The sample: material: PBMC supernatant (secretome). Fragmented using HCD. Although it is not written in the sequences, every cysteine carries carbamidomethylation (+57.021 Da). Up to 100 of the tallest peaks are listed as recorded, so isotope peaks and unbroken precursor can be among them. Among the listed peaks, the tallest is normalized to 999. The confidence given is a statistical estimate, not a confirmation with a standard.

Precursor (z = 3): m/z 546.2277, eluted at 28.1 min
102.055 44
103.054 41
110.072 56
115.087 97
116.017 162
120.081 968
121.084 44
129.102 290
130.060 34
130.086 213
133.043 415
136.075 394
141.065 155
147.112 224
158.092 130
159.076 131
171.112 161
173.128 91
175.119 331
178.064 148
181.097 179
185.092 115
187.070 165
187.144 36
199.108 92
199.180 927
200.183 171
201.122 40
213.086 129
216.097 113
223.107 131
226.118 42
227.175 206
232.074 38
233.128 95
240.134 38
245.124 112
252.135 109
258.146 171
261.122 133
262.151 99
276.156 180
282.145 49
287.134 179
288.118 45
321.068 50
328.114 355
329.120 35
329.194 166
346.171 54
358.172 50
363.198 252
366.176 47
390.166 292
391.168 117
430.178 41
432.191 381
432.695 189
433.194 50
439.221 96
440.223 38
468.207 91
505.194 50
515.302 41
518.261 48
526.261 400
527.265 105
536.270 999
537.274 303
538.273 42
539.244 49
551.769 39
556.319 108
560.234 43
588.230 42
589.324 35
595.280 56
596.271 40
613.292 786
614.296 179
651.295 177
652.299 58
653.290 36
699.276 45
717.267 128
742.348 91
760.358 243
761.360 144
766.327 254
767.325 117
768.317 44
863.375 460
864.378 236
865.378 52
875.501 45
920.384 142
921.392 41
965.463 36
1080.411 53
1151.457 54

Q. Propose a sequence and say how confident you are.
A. ADTPTACCFSYTSR
Reliability: confident, 99%
Not ruled out: none found

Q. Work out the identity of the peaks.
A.
120.081 imm(F)
121.084 imm(F) iso1
133.043 imm(C(cam))
136.075 imm(Y)
158.092 y1-NH3
159.076 a2
175.119 y1
187.070 b2
245.124 y2-NH3
262.151 y2
288.118 b3
346.171 y3-NH3
363.198 y3
468.207 b5-H2O
526.261 y4
527.265 y4 iso1
539.244 b6-H2O
595.280 y5-H2O
596.271 y5-NH3
613.292 y5
614.296 y5 iso1
699.276 b7-H2O
742.348 y6-H2O
760.358 y6
761.360 y6 iso1
920.384 y7
921.392 y7 iso1
1080.411 y8
1151.457 y9

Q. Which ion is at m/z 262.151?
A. The identity of the m/z 262.151 peak is y2: the last 2 residues (SR), charge 1+.

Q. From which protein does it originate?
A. C-C motif chemokine 3-like 1 (CCL3L1, P16619), residues 28 to 41 (not unique: other genes encoding it, 1).